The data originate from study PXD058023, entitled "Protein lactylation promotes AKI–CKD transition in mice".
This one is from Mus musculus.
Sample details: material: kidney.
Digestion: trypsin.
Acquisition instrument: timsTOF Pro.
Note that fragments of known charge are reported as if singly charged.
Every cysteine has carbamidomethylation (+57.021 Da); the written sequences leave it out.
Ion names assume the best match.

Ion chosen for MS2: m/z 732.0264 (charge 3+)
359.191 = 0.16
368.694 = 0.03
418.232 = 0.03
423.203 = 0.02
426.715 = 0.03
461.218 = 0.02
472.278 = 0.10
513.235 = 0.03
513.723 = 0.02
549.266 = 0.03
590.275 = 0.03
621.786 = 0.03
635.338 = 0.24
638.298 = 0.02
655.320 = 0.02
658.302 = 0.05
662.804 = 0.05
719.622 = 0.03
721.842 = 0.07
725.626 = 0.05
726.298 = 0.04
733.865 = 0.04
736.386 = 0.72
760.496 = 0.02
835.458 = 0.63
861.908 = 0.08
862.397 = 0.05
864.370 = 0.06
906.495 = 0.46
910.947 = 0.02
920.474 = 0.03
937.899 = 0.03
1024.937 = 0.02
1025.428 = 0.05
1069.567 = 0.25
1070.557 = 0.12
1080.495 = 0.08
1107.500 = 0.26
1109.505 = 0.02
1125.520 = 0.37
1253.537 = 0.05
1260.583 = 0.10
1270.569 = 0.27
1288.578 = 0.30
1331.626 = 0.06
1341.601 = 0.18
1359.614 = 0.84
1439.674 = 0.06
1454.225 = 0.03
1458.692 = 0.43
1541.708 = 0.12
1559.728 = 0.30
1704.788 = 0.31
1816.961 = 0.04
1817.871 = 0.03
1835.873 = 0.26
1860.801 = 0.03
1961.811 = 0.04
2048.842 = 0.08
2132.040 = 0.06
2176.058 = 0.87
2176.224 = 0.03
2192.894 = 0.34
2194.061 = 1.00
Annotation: y3 = 359.191 | y4 = 472.278 | y5 = 635.338 | y6 = 736.386 | y6++ = 368.694 | y7 = 835.458 | y7++ = 418.232 | y8 = 906.495 | y9 = 1069.567 | b6 = 638.298 | b7++ = 426.715 | b10 = 1125.520 | b11 = 1288.578 | b12 = 1359.614 | b13 = 1458.692 | b14 = 1559.728 | b15++ = 861.908 | b16 = 1835.873 | b10-H2O = 1107.500 | b11-H2O = 1270.569 | b12-H2O = 1341.601 | b14-H2O = 1541.708 | b15-H2O = 1704.788 | b16-H2O = 1817.871 | a11 = 1260.583 | a12 = 1331.626 | precursor = 2194.061
Proposed peptide: ATVHDNK(+86.04)DGTYAVTYIPDK
Match probability: 0.90
Formula: C97H148N24O34
Theoretical neutral mass: 2193.0590 Da
Intensity explained: 74%
Backbone bonds with an ion: 9 of 18
Protein: Filamin-B (Flnb, Q80X90)
Species: Mus musculus
Observed mass: 2193.057 Da
Residues the ladder does not order: A1-N6, D8-T10, P17-K19